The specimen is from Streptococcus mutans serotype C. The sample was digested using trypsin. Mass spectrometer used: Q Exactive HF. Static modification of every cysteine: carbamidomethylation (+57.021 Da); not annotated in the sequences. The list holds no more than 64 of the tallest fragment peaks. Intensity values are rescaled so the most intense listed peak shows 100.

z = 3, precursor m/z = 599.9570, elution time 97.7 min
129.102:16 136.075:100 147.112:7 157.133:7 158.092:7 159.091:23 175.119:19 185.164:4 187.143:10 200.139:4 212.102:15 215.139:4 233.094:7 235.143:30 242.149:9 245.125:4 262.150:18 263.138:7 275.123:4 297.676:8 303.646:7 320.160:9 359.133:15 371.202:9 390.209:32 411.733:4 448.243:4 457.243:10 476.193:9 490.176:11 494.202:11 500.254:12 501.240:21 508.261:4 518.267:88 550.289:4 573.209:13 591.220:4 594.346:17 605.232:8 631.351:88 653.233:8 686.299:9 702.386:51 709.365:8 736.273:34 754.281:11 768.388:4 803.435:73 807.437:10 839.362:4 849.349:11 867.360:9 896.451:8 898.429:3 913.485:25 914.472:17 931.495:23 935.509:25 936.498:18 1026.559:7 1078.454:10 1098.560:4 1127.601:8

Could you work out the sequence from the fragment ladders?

The neutral mass of the precursor (m/z 599.9570, 3+) is 1796.849 Da.

Series: y; read from: C-terminus; start: water plus a proton (19.018):
y1 175.119: +156.101 = R
y2 262.150: +87.031 = S
y3 390.209: +128.059 = Q
y4 518.267: +128.058 = Q
y5 631.351: +113.084 = L/I
y6 702.386: +71.035 = A
y7 803.435: +101.049 = T
y8 931.495: +128.060 = Q
From the final y ion to the whole peptide (MH+): 866.36 = an unassigned stretch

b series, N-terminal residue first, counted from a proton (1.007):
b? 653.233: +652.226 = an unassigned stretch
b? 754.281: +101.048 = T
b? 867.360: +113.079 = L/I

Sequence with mass gaps: (652.226 Da)TLQTALQQSR. L = Leu or Ile.

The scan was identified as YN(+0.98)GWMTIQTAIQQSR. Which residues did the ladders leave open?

652.226: YN(+0.98)GWM, 652.232 by calculation
The whole peptide comes to 1796.852 Da, against 1796.849 measured.

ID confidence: 95%
Fragment ions:
136.075,imm Y
518.267,y4
631.351,y5
803.435,y7
702.386,y6
736.273,b6-H2O
390.209,y3
913.485,y8-H2O
159.091,imm W
931.495,y8
501.240,y4-NH3
175.119,y1
262.150,y2
914.472,y8-NH3
359.133,int(N(+0.98)GW)
500.254,y4-H2O
849.349,b7-H2O
754.281,b6
490.176,int(N(+0.98)GWM)
1078.454,b9-H2O
457.243,y8-H2O²⁺
187.143,int(TI-CO)
867.360,b7
242.149,int(IQ)
476.193,int(GWMT)
653.233,b5
1127.601,y10-H2O
1026.559,y9-H2O
233.094,int(MT)
158.092,y1-NH3
215.139,int(TI)
245.125,y2-NH3